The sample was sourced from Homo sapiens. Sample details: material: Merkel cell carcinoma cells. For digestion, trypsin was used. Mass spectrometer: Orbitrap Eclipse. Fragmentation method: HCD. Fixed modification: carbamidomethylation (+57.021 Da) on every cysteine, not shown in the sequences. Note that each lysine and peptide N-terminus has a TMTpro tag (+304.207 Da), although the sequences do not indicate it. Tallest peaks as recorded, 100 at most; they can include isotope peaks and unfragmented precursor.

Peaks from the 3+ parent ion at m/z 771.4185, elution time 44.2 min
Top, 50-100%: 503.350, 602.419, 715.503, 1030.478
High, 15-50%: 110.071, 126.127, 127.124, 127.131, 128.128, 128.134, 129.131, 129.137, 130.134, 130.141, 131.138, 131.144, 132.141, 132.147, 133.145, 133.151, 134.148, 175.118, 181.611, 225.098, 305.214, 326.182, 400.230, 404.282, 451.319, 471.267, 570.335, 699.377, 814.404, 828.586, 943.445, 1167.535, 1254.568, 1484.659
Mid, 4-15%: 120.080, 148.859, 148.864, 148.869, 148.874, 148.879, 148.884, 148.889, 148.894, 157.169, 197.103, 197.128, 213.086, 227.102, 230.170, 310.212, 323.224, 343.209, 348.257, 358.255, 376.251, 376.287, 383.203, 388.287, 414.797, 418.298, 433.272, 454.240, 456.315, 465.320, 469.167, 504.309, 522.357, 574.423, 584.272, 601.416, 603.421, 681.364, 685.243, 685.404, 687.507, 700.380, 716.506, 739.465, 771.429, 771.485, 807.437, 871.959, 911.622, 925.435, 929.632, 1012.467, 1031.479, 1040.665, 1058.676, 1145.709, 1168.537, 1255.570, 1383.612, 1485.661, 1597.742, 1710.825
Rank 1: VVVLLTESHSEDEVAGPAR
P(correct): 0.99
Formula: C94[13C]7H167N25[15N]2O34
Theoretical neutral mass: 2311.2344 Da
Precursor mass error: -0.3 ppm
Protein match: von Willebrand factor A domain-containing protein 2 (VWA2, Q5GFL6)
Fragment ions:
| m/z | ion |
|---|---|
| 110.071 | imm(H) |
| 126.127 | tag reporter |
| 127.124 | tag reporter |
| 127.131 | tag reporter |
| 128.128 | tag reporter |
| 128.134 | tag reporter |
| 129.131 | tag reporter |
| 129.137 | tag reporter |
| 130.134 | tag reporter |
| 130.141 | tag reporter |
| 131.138 | tag reporter |
| 131.144 | tag reporter |
| 132.141 | tag reporter |
| 132.147 | tag reporter |
| 133.145 | tag reporter |
| 133.151 | tag reporter |
| 134.148 | tag reporter |
| 175.118 | y1 |
| 197.103 | internal SH-CO |
| 225.098 | internal SH |
| 305.214 | cleaved tag |
| 326.182 | y3-NH3 |
| 343.209 | y3 |
| 376.287 | a1 |
| 383.203 | y4-NH3 |
| 400.230 | y4 |
| 404.282 | b1 |
| 454.240 | y5-NH3 |
| 469.167 | internal HSED |
| 471.267 | y5 |
| 503.350 | b2 |
| 570.335 | y6 |
| 574.423 | a3 |
| 584.272 | y11++ |
| 602.419 | b3 |
| 603.421 | b3 M+1 |
| 681.364 | y7-H2O |
| 685.404 | b10++ |
| 687.507 | a4 |
| 699.377 | y7 |
| 700.380 | y7 M+1 |
| 715.503 | b4 |
| 716.506 | b4 M+1 |
| 807.437 | b12++ |
| 814.404 | y8 |
| 828.586 | b5 |
| 871.959 | b13++ |
| 911.622 | b6-H2O |
| 925.435 | y9-H2O |
| 929.632 | b6 |
| 943.445 | y9 |
| 1012.467 | y10-H2O |
| 1030.478 | y10 |
| 1031.479 | y10 M+1 |
| 1040.665 | b7-H2O |
| 1058.676 | b7 |
| 1145.709 | b8 |
| 1167.535 | y11 |
| 1168.537 | y11 M+1 |
| 1254.568 | y12 |
| 1255.570 | y12 M+1 |
| 1383.612 | y13 |
| 1484.659 | y14 |
| 1485.661 | y14 M+1 |
| 1597.742 | y15 |
| 1710.825 | y16 |